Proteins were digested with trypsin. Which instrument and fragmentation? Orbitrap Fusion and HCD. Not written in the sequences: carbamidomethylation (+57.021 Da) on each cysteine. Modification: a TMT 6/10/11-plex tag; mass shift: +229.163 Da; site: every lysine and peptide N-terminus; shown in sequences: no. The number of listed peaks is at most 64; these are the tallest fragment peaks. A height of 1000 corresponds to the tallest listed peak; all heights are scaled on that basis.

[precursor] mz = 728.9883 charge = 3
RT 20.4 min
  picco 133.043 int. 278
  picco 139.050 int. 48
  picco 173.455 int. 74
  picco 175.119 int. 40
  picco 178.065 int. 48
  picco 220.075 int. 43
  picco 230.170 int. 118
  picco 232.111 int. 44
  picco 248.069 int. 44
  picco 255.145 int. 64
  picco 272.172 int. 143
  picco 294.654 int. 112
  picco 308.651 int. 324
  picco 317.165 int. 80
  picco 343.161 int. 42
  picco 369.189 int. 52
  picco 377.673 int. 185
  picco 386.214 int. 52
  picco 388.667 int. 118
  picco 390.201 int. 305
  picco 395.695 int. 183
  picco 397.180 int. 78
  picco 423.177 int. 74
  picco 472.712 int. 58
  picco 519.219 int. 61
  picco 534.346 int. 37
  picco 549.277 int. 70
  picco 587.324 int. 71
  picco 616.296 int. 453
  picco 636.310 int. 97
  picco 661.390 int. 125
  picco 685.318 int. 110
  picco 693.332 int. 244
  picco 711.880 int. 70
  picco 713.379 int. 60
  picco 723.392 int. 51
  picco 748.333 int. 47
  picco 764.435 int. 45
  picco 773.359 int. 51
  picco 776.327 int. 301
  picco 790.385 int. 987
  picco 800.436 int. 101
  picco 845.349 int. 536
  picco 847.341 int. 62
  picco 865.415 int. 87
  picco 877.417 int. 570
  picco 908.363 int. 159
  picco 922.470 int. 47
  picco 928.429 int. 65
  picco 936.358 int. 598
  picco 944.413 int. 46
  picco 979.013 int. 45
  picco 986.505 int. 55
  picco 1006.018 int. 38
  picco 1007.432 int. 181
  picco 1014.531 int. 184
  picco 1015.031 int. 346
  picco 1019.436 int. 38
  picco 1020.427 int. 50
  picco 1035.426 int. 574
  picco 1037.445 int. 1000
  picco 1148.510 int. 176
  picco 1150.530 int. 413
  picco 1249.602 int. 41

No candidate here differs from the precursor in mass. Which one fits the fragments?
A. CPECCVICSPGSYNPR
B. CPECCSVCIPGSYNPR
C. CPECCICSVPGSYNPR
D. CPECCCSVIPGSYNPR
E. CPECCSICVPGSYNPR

Candidate A, CPECCVICSPGSYNPR.

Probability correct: 99%
Peaks accounted for: immonium C(cam) 133.04; y_1 175.12; CS-CO internal 220.08; cleaved tag 230.17; CS internal 248.07; y_2-NH3 255.15; y_2 272.17; y_3-NH3 369.19; y_3 386.21; b_1 390.20; y_7 2+ 395.70; PGSYN internal 519.22; y_4 549.28; b_3 616.30; y_5 636.31; y_6 693.33; a_4 748.33; y_7-NH3 773.36; b_4 776.33; y_7 790.39; y_8 877.42; a_5 908.36; b_5 936.36; a_6 1007.43; y_9-H2O 1019.44; y_9-NH3 1020.43; b_6 1035.43; y_9 1037.45; b_7 1148.51; y_10 1150.53; y_11 1249.60
Likely co-fragmented peptide: LEDYDKAETEASK (3+), giving y_3 534.35; b_3 587.32; y_5 764.44; b_5 865.42